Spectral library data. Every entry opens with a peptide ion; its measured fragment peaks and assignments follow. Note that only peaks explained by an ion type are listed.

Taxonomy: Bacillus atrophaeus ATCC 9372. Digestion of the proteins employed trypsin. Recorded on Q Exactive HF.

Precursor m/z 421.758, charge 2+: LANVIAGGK
72.08 22 Imm-V
84.08 14 Imm-K-17
86.10 100 Imm-L/I
87.06 7 Imm-N
101.07 2 int(AG-28)
129.07 9 int(AG)
129.10 10 y1-18
130.09 4 y1-17
147.11 9 y1
157.13 36 a2
158.09 2 int(AN-28)
185.13 23 b2
185.16 10 int(VI-28)
186.09 2 int(AN)
186.12 11 y2-18
204.13 2 y2
213.16 3 int(VI)
214.12 6 int(NV)
261.16 12 y3
285.15 5 int(ANV)
299.17 9 b3
327.20 3 int(NVI)
332.19 22 y4
370.25 4 a4
398.24 3 b4
445.28 19 y5
544.34 7 y6
658.39 15 y7
729.42 4 y8
Conf.: very high

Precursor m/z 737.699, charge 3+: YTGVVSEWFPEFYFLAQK
159.09 39 Imm-W
199.11 21 int(PE-28)
217.08 6 int(SE)
227.10 40 int(PE)
237.12 15 a2
258.14 15 y2-17
265.12 12 b2
275.17 7 y2
311.14 9 int(FY)
346.21 18 y3
374.17 21 int(FPE)
393.21 9 a4
403.16 12 int(SEW)
421.21 8 b4
458.20 6 int(FYF)
459.29 19 y4
537.24 7 int(PEFY)
571.80 56 y9(2+)
606.36 26 y5
769.41 28 y6
797.38 10 int(PEFYFL)
904.42 10 b8-18
916.49 42 y7
922.42 13 b8
1045.53 22 y8
1142.59 100 y9
Conf.: very high

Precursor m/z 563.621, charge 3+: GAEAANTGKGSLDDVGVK
129.07 100 b2
129.10 62 y1-18
130.09 30 y1-17
147.11 46 y1
246.18 18 y2
258.11 34 b3
303.20 36 y3
402.27 61 y4
517.29 18 y5
645.34 35 y13(2+)
680.86 75 y14(2+)
716.38 89 y15(2+)
772.39 29 y16-17(2+)
780.90 65 y16(2+)
889.46 96 y9
1074.59 20 y11
Conf.: very high